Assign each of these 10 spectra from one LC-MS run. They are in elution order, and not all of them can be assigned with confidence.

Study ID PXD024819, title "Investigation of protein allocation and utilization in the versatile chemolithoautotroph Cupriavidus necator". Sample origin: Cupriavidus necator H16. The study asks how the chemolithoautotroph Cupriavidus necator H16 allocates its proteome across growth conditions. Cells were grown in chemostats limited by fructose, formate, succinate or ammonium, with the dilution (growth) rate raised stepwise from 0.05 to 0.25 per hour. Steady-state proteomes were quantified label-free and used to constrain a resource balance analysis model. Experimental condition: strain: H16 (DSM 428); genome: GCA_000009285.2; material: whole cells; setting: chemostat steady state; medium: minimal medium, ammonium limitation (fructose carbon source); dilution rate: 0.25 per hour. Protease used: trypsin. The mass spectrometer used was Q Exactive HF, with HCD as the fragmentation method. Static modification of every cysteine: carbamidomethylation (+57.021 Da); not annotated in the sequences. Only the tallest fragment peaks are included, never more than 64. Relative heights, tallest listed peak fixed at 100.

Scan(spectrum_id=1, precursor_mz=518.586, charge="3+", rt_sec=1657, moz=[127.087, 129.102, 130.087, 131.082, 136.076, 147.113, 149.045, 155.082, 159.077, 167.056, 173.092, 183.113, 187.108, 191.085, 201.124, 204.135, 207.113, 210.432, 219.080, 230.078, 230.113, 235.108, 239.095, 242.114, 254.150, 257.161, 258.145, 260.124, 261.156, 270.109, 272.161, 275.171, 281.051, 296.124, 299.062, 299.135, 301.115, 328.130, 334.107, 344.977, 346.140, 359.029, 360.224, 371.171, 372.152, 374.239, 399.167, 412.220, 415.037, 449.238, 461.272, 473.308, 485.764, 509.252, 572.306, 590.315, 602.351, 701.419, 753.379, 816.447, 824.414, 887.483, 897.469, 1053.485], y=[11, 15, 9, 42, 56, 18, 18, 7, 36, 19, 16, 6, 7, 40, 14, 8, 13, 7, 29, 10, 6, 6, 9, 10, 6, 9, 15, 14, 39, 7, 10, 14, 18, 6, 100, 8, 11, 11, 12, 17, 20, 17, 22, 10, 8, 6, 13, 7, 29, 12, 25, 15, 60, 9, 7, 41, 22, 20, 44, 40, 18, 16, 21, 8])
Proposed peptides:
1. SAISAAN[Deamidated]NAYESVQK 55%
2. SAISAANN[Deamidated]AYESVQK 45%
Localization is not certain.
Protein's organism: Cupriavidus necator | Precursor neutral mass: 1552.736 Da
Ions assigned under the best match: 129.102 is y1-H2O, 130.087 is y1-NH3, 131.082 is a2, 136.076 is imm. Y, 147.113 is y1, 159.077 is b2, 230.113 is int SAA, 254.150 is b3-H2O, 257.161 is y2-H2O, 258.145 is y2-NH3, 272.161 is b3, 275.171 is y2, 301.115 is int AN[Deamidated]N, 372.152 is int AAN[Deamidated]N, 374.239 is y3, 412.220 is b5-H2O, 461.272 is y4, 572.306 is y5-H2O, 590.315 is y5, 753.379 is y6, 824.414 is y7, 1053.485 is y9

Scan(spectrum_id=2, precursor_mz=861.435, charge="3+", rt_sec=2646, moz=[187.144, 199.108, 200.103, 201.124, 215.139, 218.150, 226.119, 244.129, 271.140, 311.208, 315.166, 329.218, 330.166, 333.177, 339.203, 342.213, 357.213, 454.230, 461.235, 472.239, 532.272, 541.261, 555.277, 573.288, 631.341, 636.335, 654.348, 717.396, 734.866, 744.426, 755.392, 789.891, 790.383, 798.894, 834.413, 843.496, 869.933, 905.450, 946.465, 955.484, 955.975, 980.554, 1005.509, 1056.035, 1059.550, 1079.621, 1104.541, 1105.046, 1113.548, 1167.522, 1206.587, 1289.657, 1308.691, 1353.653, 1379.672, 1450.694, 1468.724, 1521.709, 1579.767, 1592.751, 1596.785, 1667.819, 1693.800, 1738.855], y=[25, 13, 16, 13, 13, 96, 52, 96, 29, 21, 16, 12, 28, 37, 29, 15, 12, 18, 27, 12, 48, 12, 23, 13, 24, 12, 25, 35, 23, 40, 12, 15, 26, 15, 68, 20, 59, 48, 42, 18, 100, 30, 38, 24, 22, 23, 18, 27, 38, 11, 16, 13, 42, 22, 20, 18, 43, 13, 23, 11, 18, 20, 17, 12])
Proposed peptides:
1. AATLN[Deamidated]TVTAAAQCGGDVHVLVAGAN[Deamidated]AK 99%
Monoisotopic mass: 2581.2806 Da | Protein's organism: Cupriavidus necator | Precursor neutral mass: 2581.283 Da | Order taken from the database: A1-T3, G14-D16, G23-A24, A26-K27
Ions assigned: 187.144 is int TL-CO, 200.103 is int AQ, 201.124 is y2-NH3, 215.139 is int TL, 218.150 is y2, 226.119 is b3-H2O, 244.129 is b3, 271.140 is int AAQ, 315.166 is y3-H2O, 329.218 is a4, 330.166 is int TLN[Deamidated], 333.177 is y3, 339.203 is b4-H2O, 357.213 is b4, 454.230 is b5-H2O, 461.235 is y5, 472.239 is b5, 532.272 is y6, 555.277 is b6-H2O, 573.288 is b6, 631.341 is y7, 654.348 is b7-H2O, 734.866 is y15++, 744.426 is y8, 755.392 is b8-H2O, 789.891 is y16-H2O++, 790.383 is y16-NH3++, 798.894 is y16++, 834.413 is y17++, 843.496 is y9, 869.933 is y18++, 905.450 is y19++, 955.975 is y20++, 980.554 is y10, 1005.509 is y21++, 1056.035 is y22++, 1079.621 is y11, 1104.541 is y23-H2O++, 1105.046 is y23-H2O++ M+1, 1113.548 is y23++, 1308.691 is y14, 1468.724 is y15, 1579.767 is y16-NH3, 1596.785 is y16, 1667.819 is y17, 1738.855 is y18

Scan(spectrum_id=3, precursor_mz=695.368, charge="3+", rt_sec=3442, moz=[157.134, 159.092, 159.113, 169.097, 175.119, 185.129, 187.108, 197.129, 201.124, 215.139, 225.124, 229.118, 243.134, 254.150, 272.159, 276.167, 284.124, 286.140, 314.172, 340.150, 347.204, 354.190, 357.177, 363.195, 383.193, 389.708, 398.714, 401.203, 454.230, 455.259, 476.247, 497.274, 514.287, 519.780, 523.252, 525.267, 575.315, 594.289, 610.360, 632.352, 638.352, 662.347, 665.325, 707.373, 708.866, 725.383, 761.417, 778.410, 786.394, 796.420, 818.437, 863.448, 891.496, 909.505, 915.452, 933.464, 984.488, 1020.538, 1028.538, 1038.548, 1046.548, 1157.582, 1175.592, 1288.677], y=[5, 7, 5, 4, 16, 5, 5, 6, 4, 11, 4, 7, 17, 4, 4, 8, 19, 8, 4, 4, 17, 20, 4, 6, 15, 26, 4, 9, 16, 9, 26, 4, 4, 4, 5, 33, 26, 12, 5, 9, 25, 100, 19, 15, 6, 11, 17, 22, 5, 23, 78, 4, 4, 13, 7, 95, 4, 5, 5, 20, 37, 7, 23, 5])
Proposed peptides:
1. PADVAALSALEIDGVSVEATR 99%
Monoisotopic mass: 2083.0797 Da | Protein's organism: Cupriavidus necator | Precursor neutral mass: 2083.082 Da | Order taken from the database: P1-A2
Ions assigned: 157.134 is int AL-CO, 159.113 is int VS-CO, 169.097 is b2, 175.119 is y1, 185.129 is int AL, 187.108 is int VS, 201.124 is int LS, 215.139 is int LE-CO, 225.124 is int LE-H2O, 229.118 is int ID, 243.134 is int LE, 254.150 is int ALS-H2O, 272.159 is int ALS, 276.167 is y2, 284.124 is b3, 286.140 is int ADV, 314.172 is int ALE, 347.204 is y3, 357.177 is int ADVA, 383.193 is b4, 401.203 is int SALE, 454.230 is b5, 476.247 is y4, 497.274 is a6, 525.267 is b6, 575.315 is y5, 610.360 is a7, 638.352 is b7, 662.347 is y6, 707.373 is b8-H2O, 725.383 is b8, 761.417 is y7, 778.410 is b9-H2O, 796.420 is b9, 818.437 is y8, 891.496 is b10-H2O, 909.505 is b10, 915.452 is y9-H2O, 933.464 is y9, 1020.538 is b11-H2O, 1028.538 is y10-H2O, 1038.548 is b11, 1046.548 is y10, 1157.582 is y11-H2O, 1175.592 is y11, 1288.677 is y12

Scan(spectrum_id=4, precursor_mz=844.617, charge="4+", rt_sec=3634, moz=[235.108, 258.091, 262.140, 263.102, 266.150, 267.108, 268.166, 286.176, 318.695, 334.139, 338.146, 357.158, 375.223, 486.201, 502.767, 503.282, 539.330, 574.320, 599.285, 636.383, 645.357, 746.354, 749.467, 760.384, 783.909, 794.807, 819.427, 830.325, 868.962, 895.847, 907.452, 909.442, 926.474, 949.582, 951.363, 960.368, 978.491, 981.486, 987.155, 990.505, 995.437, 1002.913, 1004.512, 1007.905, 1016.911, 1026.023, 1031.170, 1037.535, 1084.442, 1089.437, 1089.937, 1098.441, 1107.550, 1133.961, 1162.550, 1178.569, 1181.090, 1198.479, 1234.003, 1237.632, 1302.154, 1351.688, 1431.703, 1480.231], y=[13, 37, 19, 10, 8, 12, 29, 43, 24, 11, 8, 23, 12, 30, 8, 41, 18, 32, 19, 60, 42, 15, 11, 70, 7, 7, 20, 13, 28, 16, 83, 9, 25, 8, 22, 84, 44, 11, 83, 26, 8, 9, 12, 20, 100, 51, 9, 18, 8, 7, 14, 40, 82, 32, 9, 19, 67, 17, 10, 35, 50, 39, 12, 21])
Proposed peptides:
1. EHACGCAGCYTALHAMELYAEAFDAAGALDK as its M+2 isotope 99%
Monoisotopic mass: 3372.4308 Da | Protein's organism: Cupriavidus necator | Precursor neutral mass: 3374.439 Da (M+2 peak) | Order taken from the database: E1-H2, C4-H14, G27-A28, D30-K31
Ions assigned: 235.108 is int YA, 262.140 is y2, 263.102 is int FD, 267.108 is b2, 268.166 is int TAL-H2O, 286.176 is int TAL, 334.139 is int AFD, 338.146 is b3, 375.223 is y3, 503.282 is y5, 574.320 is y6, 645.357 is y7, 760.384 is y8, 794.807 is b14++, 830.325 is b15++, 895.847 is b16++, 907.452 is y9, 951.363 is b17-H2O++, 960.368 is b17++, 978.491 is y10, 1007.905 is b18-H2O++, 1016.911 is b18++, 1089.437 is b19-H2O++, 1089.937 is b19-H2O++ M+1, 1098.441 is b19++, 1133.961 is b20++, 1178.569 is y12, 1198.479 is b21++, 1234.003 is b22++

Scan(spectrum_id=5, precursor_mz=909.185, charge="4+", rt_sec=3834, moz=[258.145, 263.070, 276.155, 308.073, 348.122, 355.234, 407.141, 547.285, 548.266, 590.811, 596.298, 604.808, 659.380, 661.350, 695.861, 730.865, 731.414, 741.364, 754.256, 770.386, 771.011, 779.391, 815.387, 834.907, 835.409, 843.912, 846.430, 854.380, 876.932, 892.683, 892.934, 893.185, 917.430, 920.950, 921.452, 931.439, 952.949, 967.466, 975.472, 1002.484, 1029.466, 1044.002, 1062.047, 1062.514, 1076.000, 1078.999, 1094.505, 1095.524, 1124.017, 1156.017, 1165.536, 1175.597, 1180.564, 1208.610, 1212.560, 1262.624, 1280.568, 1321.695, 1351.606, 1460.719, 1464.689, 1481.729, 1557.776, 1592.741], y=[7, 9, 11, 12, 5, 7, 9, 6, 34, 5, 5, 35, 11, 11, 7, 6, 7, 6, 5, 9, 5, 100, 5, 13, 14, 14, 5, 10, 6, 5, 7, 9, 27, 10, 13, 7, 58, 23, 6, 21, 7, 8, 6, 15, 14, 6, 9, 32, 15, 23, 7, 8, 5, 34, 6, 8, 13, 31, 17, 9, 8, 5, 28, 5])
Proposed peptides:
1. VFDDPLTACQGASLVTTDVWTSMGFEAENDARK as its M+2 isotope 60%
Precursor neutral mass: 3632.711 Da (M+2 peak)
Ions assigned: 770.386 is b7-H2O, 1029.466 is y18++, 1078.999 is y19++, 1464.689 is y27-NH3++

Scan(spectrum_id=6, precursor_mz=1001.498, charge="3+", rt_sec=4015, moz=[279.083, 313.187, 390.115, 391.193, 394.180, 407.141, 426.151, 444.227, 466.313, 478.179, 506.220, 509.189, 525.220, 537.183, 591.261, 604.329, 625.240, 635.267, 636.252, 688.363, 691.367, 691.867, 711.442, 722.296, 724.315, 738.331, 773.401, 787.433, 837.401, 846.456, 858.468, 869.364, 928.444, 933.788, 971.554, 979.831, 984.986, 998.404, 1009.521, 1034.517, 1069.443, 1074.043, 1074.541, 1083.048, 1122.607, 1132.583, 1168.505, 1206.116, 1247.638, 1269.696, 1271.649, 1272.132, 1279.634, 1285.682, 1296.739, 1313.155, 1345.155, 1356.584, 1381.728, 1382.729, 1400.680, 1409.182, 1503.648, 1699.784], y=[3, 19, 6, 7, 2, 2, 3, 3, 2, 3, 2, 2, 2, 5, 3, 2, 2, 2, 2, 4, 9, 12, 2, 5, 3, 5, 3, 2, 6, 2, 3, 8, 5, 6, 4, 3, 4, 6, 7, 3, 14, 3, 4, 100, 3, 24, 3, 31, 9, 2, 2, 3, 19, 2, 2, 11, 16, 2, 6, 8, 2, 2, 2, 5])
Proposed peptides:
1. IAQMM[Oxidation]FVPVLRPVFSTVAEFSEDSER as its M+1 isotope 98%
Monoisotopic mass: 3000.4725 Da | Protein's organism: Cupriavidus necator | Precursor neutral mass: 3001.472 Da (M+1 peak) | Order taken from the database: I1-A2, P12-V13, S15-T16, S24-R26
Ions assigned: 279.083 is int MM[Oxidation], 313.187 is b3, 391.193 is y3, 394.180 is int M[Oxidation]FV, 407.141 is int QMM[Oxidation], 426.151 is int MM[Oxidation]F, 444.227 is b4, 466.313 is int PVLR, 478.179 is int AQMM[Oxidation], 506.220 is y4, 525.220 is int MM[Oxidation]FV, 591.261 is b5, 635.267 is y5, 691.867 is b12-NH3++, 722.296 is y6, 738.331 is b6, 773.401 is b7-CH4SO, 837.401 is b7, 869.364 is y7, 928.444 is y16++, 979.831 is prec-CH4SO+++, 984.986 is y17++, 998.404 is y8, 1034.517 is y18++, 1069.443 is y9, 1074.043 is y19-H2O++, 1074.541 is y19-NH3++, 1083.048 is y19++, 1132.583 is y20++, 1168.505 is y10, 1206.116 is y21++, 1247.638 is y22-CH4SO++, 1279.634 is y22++, 1285.682 is b11-NH3, 1313.155 is y23-CH4SO++, 1345.155 is y23++, 1356.584 is y12, 1382.729 is b12-NH3, 1400.680 is y24-NH3++, 1409.182 is y24++, 1503.648 is y13, 1699.784 is y15

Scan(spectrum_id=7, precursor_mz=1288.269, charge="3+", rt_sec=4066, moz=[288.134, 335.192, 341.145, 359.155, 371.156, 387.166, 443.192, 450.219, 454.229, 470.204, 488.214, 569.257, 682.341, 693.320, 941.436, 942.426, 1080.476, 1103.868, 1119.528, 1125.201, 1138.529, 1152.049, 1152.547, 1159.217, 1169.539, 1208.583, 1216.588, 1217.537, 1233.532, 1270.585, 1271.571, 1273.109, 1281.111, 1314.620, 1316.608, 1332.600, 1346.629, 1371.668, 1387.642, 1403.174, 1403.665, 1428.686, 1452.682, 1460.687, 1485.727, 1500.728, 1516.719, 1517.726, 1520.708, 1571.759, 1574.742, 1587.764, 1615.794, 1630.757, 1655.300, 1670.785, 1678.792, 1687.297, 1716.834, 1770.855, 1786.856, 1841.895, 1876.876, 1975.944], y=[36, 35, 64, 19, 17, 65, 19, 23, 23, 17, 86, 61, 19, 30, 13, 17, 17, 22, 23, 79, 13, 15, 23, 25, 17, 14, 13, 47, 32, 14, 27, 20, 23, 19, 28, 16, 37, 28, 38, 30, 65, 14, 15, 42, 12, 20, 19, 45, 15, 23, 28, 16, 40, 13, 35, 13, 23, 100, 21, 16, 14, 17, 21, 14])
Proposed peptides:
1. AEWTPQDLDLM[Oxidation]EINEAFAAQALAVHQQMGWDTSK as its M+2 isotope 99%
Monoisotopic mass: 3859.7822 Da | Protein's organism: Cupriavidus necator | Precursor neutral mass: 3861.785 Da (M+2 peak) | Order taken from the database: A1-W3, P5-Q6, D7-L8, N14-F17, A19-Q20, A23-V24, Q26-M28, G29-W30, T32-K34
Ions assigned: 288.134 is int WT, 335.192 is y3, 341.145 is int PQD, 387.166 is b3, 450.219 is y4, 454.229 is int PQDL, 470.204 is b4-H2O, 488.214 is b4, 569.257 is int PQDLD, 682.341 is int PQDLDL, 693.320 is y6, 941.436 is b8, 1080.476 is y9, 1152.049 is y21++, 1152.547 is y21++ M+1, 1169.539 is b10, 1208.583 is y22++, 1217.537 is y10, 1273.109 is y23++, 1346.629 is y24++, 1387.642 is y12, 1403.174 is y25++, 1403.665 is y25++ M+1, 1428.686 is y26-CH4SO++, 1460.687 is y26++, 1500.728 is y13, 1571.759 is y14, 1574.742 is y28++, 1655.300 is y30-CH4SO++, 1678.792 is y30-NH3++, 1687.297 is y30++, 1770.855 is y16, 1841.895 is y17

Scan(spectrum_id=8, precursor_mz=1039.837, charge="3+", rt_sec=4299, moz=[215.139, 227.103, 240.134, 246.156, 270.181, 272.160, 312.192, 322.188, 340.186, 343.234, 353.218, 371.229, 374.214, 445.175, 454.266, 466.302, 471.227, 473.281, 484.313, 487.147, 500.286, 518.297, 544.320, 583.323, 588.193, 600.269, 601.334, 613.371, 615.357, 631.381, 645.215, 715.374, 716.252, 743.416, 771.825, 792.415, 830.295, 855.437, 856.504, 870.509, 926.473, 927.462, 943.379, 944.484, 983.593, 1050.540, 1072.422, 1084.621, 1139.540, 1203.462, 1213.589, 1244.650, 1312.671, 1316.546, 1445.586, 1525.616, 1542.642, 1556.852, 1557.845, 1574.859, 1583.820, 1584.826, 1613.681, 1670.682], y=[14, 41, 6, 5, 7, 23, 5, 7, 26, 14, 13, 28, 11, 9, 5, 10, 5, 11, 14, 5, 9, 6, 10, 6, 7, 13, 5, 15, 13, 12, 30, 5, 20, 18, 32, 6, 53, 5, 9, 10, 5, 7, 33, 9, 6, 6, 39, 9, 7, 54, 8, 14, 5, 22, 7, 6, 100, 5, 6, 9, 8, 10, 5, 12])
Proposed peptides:
1. DPMTPADLQGLGTM[Oxidation]SPEICDLLQAAVQAR as its M+3 isotope 90%
Monoisotopic mass: 3113.4832 Da | Protein's organism: Cupriavidus necator | Precursor neutral mass: 3116.489 Da (M+3 peak) | Order taken from the database: D1-T4, P5-L11, G12-S15, P16-I18, C19-L21, A28-R29
Ions assigned: 246.156 is y2, 374.214 is y3, 445.175 is b4, 473.281 is y4, 544.320 is y5, 615.357 is y6, 743.416 is y7, 792.415 is y14++, 856.504 is y8, 1139.540 is b11, 1244.650 is y11, 1583.820 is y14, 1584.826 is y14 M+1

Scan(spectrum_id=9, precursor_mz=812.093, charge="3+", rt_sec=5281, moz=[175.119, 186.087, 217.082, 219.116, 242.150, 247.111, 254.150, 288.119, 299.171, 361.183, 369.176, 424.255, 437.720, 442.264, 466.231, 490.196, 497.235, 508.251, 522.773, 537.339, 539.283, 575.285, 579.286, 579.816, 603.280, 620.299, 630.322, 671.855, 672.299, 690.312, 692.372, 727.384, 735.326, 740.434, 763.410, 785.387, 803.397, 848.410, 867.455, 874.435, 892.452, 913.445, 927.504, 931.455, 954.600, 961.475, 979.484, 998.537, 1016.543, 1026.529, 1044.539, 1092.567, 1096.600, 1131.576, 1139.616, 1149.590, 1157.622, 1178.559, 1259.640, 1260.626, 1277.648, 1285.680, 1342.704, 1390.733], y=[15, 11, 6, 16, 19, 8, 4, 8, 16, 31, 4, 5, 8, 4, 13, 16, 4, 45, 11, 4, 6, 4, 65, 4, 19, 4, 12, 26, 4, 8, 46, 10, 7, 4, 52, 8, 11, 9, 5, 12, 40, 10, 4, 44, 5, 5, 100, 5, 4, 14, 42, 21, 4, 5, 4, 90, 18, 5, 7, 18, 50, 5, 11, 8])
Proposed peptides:
1. M[Oxidation]VN[Deamidated]QISIAGLIQGLSEAIAFGER 90%
2. M[Oxidation]VNQ[Deamidated]ISIAGLIQGLSEAIAFGER 10%
Localization is not certain.
Monoisotopic mass: 2433.2574 Da | Protein's organism: Cupriavidus necator | Precursor neutral mass: 2433.257 Da | Order taken from the database: M1-V2, N3-Q4, G21-E22
Ions assigned under the best match: 175.119 is y1, 186.087 is int QG, 217.082 is int SE, 219.116 is a2, 242.150 is int QI, 247.111 is b2, 288.119 is int SEA, 299.171 is int IQG, 361.183 is y3, 437.720 is y8-H2O++, 442.264 is int QISI, 490.196 is b4, 508.251 is y4, 539.283 is b5-CH4SO, 575.285 is a5, 579.286 is y5, 603.280 is b5, 630.322 is y12-H2O++, 672.299 is b6-H2O, 690.312 is b6, 692.372 is y6, 763.410 is y7, 785.387 is b7-H2O, 803.397 is b7, 867.455 is b9-CH4SO, 874.435 is b8, 892.452 is y8, 913.445 is b9-H2O, 931.455 is b9, 961.475 is y9-H2O, 979.484 is y9, 1016.543 is a10, 1026.529 is b10-H2O, 1044.539 is b10, 1092.567 is y10, 1131.576 is y11-H2O, 1139.616 is b11-H2O, 1149.590 is y11, 1157.622 is b11, 1259.640 is y12-H2O, 1260.626 is y12-NH3, 1277.648 is y12, 1285.680 is b12, 1342.704 is b13, 1390.733 is y13

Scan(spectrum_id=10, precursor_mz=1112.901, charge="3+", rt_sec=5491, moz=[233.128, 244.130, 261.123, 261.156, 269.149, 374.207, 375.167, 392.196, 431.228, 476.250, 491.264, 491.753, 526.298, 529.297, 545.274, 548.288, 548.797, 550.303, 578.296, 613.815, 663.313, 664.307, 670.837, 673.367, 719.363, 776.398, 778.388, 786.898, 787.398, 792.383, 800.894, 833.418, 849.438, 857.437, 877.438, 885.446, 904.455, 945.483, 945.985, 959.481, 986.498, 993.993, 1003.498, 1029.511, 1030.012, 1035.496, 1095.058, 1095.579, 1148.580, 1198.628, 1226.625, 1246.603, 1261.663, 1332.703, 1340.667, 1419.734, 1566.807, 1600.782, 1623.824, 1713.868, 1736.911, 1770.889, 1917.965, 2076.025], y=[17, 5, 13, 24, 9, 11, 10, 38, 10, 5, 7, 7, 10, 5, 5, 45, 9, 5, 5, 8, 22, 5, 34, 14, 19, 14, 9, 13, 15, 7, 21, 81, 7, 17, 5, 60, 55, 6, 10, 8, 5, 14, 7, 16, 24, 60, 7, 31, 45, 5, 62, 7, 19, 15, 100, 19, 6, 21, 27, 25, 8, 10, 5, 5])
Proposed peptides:
1. [Delta:H(2)C(2)]-IETRFPDPLMNPYLGFSALLMAGLDGVMNK 55%
Precursor neutral mass: 3335.681 Da
Ions assigned: 233.128 is int PY-CO, 244.130 is y2-NH3, 261.123 is int PY, 261.156 is y2, 269.149 is b2, 374.207 is int PYL, 375.167 is y3-NH3, 392.196 is y3, 431.228 is int PYLG, 491.264 is y4, 491.753 is b8++, 526.298 is b4, 548.288 is y5, 578.296 is int PYLGF, 613.815 is b10++, 663.313 is y6, 670.837 is b11++, 673.367 is b5, 719.363 is b12++, 776.398 is y7, 792.383 is b13-NH3++, 800.894 is b13++, 833.418 is y8, 857.437 is b14++, 877.438 is b15-NH3++, 885.446 is b7, 904.455 is y9, 959.481 is b16++, 993.993 is b17-H2O++, 1029.511 is b18-H2O++, 1030.012 is b18-NH3++, 1035.496 is y10, 1095.058 is b19++, 1095.579 is b9, 1148.580 is y11, 1198.628 is a10, 1226.625 is b10, 1261.663 is y12, 1332.703 is y13, 1340.667 is b11, 1419.734 is y14, 1566.807 is y15, 1600.782 is b13, 1623.824 is y16, 1713.868 is b14, 1736.911 is y17, 1770.889 is b15, 1917.965 is b16, 2076.025 is b18